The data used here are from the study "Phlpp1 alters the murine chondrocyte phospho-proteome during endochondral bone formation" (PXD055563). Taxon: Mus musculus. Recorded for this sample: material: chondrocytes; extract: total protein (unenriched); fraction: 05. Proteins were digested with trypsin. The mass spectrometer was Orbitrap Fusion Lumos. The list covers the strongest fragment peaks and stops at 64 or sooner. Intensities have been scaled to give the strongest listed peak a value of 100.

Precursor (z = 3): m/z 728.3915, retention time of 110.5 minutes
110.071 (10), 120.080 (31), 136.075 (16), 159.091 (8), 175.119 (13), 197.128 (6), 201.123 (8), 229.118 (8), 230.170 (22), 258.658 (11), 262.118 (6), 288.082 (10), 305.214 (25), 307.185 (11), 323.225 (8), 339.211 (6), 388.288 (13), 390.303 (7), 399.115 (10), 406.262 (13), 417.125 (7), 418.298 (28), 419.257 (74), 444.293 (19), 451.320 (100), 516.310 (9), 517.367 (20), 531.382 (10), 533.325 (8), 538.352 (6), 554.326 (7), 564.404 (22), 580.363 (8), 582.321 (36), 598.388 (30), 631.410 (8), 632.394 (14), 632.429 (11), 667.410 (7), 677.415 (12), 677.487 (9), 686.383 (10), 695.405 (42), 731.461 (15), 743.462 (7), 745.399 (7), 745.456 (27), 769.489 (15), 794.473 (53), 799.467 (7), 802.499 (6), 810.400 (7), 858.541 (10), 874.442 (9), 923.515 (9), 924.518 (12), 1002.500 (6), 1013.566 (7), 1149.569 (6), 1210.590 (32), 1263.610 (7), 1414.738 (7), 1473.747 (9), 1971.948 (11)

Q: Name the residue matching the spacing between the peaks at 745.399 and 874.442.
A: With a residue mass of 129.043, glutamate (E) matches the gap of 129.043.

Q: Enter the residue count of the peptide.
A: Number of residues: 16.

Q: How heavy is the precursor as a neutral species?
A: 2182.153 Da; that is (m/z − 1.00728) times 3.

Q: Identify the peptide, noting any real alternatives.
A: (tmtpro)-NPPPPINFQEWDGLVR, probability 99%

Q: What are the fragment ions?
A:
120.080 → imm F
159.091 → imm W
175.119 → y1+
305.214 → tag ion
419.257 → b1+
444.293 → y4+
516.310 → b2+
745.399 → y6+
874.442 → y7+
1002.500 → y8+
1149.569 → y9+
1263.610 → y10+
1473.747 → y12+
Probable second peptide in the scan: (tmtpro)-NYIVEDGDIIFFK(tmtpro) (3+), giving y1+ 451.320, b2+ 582.321, y2+ 598.388, b3+ 695.405, y3+ 745.456, b4+ 794.473, y4+ 858.541, b5+ 923.515, b8+ 1210.590